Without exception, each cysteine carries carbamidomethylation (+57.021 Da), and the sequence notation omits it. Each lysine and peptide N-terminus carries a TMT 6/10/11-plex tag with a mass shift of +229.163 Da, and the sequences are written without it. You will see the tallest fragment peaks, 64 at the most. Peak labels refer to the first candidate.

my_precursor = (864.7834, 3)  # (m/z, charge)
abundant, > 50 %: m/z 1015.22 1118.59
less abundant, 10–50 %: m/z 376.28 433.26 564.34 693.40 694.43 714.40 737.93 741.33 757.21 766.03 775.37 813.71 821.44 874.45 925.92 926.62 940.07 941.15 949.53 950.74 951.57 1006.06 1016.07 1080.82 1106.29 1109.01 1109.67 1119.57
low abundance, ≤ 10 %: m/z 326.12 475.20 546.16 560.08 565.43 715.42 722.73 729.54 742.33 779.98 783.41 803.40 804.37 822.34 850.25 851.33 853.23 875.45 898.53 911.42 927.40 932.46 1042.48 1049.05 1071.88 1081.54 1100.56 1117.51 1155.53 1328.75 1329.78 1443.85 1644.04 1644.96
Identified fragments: {"b15²⁺": 1015.22, "b7": 1118.59, "y11²⁺": 737.93, "y2": 433.26, "y3": 564.34, "b14²⁺": 950.74, "b5": 874.45, "b7+i": 1119.57, "b4": 714.40, "b12-H2O²⁺": 813.71, "y5": 821.44, "y4": 693.40, "y6": 949.53, "b16²⁺": 1080.82, "b11²⁺": 766.03, "y14²⁺": 940.07, "b15-H2O²⁺": 1006.06, "y4+i": 694.43, "y1": 376.28, "b17²⁺": 1109.01, "b5+i": 875.45, "b10²⁺": 722.73, "y3+i": 565.43, "b4+i": 715.42, "y5-NH3": 804.37, "b9": 1328.75, "b9+i": 1329.78, "y5-H2O": 803.40, "y6-NH3": 932.46, "y6²⁺": 475.20, "b10": 1443.85}
Putative peptide: LEELCPFPLDSLQQEMGK [very high, 99%]
Modifications: only the fixed ones
Chemical formula: C109[13C]8H188N24[15N]2O35S2
Calculated mass: 2591.3381 Da
Cleavages seen: 12 of 17
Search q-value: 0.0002
Species: Rattus norvegicus
Precursor neutral mass: 2591.328 Da

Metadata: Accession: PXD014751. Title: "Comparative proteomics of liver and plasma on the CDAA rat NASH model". Source organism: Rattus norvegicus. Rats were fed a choline-deficient L-amino acid-defined (CDAA) diet with cholesterol to induce NASH or a choline-supplemented (CSAA) control diet, and liver and plasma were profiled by TMT proteomics at 12 weeks to find fibrosis-predictive plasma biomarkers. Healthy and diseased animals were distributed equally across TMT plexes, and the results were integrated with liver RNA-Seq and histology. Sample conditions: strain: Han Wistar (RjHan:WI); time: 12 weeks on diet; diet: CDAA and CSAA animals mixed in one TMT plex. Protease: trypsin. MS2 spectra: CID, acquired on Orbitrap Fusion Lumos. Fragment masses are of low resolution, good to about 0.5 m/z.